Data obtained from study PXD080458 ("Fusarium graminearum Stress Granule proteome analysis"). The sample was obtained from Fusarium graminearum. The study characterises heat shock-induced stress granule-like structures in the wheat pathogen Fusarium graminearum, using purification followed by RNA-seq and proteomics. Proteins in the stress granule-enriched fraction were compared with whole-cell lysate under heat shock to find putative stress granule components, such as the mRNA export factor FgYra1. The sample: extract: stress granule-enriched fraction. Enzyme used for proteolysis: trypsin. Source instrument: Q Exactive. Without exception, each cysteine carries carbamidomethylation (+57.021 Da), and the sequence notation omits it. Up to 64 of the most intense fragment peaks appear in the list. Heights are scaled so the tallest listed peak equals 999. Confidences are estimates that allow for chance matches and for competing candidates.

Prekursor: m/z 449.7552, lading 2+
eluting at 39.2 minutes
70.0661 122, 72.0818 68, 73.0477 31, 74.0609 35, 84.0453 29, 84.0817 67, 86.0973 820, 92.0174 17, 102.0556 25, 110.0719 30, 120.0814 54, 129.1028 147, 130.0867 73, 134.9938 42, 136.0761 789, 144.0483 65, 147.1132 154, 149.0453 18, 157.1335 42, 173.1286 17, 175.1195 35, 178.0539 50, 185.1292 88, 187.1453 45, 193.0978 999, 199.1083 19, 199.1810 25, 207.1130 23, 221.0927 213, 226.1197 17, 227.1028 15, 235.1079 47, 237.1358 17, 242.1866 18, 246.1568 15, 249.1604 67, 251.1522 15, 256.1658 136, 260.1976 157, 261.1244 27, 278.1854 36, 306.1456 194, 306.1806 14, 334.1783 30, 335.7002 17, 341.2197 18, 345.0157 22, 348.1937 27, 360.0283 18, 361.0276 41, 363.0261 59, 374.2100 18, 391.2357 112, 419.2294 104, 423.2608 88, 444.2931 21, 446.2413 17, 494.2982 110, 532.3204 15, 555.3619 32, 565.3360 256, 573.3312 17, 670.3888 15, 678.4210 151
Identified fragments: 84.0817 -> imm K-NH3, 86.0973 -> imm L/I, 129.1028 -> y1-H2O, 130.0867 -> y1-NH3, 136.0761 -> imm Y, 147.1132 -> y1, 157.1335 -> int(LA-CO), 185.1292 -> int(LA), 193.0978 -> a2, 207.1130 -> int(AY-CO), 221.0927 -> b2, 235.1079 -> int(AY), 242.1866 -> y2-H2O, 256.1658 -> int(LAA), 260.1976 -> y2, 306.1456 -> int(AAY), 306.1806 -> a3, 334.1783 -> b3, 348.1937 -> int(YLA), 419.2294 -> int(YLAA), 423.2608 -> y3, 494.2982 -> y4, 565.3360 -> y5, 678.4210 -> y6
Peptide: GYLAAYIK
Confidence in the match: 0.99
Modified residues: none
Chemical formula: C44H67N9O11
Monoisotopic mass: 897.4960 Da
Matched intensity: 78%
Bonds covered: 6 of 7
Protein's organism: Gibberella zeae
Precursor neutral mass: 897.496 Da